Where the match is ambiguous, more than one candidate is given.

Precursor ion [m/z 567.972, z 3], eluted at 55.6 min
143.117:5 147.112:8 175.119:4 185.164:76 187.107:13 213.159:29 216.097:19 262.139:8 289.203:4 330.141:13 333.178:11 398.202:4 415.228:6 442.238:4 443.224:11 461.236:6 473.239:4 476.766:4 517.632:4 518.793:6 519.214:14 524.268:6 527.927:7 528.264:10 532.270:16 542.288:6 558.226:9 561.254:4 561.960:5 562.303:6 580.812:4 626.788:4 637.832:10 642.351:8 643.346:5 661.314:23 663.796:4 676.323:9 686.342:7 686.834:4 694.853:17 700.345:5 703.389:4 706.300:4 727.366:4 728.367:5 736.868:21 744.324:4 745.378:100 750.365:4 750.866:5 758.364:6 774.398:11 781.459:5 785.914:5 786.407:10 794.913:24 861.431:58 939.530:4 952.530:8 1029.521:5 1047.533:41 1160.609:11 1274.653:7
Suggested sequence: IVTNNLK(cm)SLEAQADK (prob. 75%)
Neutral mass: 1700.894 Da
Marked peaks: y1 147.112 | a2 185.164 | b2 213.159 | internal TN 216.097 | y2 262.139 | internal TNN 330.141 | y3 333.178 | y4-H2O 443.224 | y4 461.236 | y9++ 524.268 | y5 532.270 | b5 542.288 | prec-H2O+++ 561.960 | y10++ 580.812 | y11++ 637.832 | y6 661.314 | y12-NH3++ 686.342 | y12++ 694.853 | y13-NH3++ 736.868 | y13++ 745.378 | y7 774.398 | y14-H2O++ 785.914 | y14-NH3++ 786.407 | y14++ 794.913 | y8 861.431 | y9-H2O 1029.521 | y9 1047.533 | y10 1160.609 | y11 1274.653

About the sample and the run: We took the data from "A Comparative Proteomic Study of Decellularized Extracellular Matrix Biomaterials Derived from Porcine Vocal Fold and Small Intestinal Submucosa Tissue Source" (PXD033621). Taxon: Sus scrofa. The study compares the proteomes of decellularized extracellular matrix (dECM) biomaterials from two porcine tissue sources. Native vocal fold tissue, vocal fold dECM, and a commercial small intestinal submucosa dECM were each analysed in six runs. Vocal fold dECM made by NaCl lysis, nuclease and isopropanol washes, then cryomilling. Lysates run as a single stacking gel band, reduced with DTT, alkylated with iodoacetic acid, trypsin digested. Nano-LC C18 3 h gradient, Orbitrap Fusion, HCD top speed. The sample: material: vocal fold; treatment: native (not decellularized). The sample was digested using trypsin. Instrument = Orbitrap Fusion.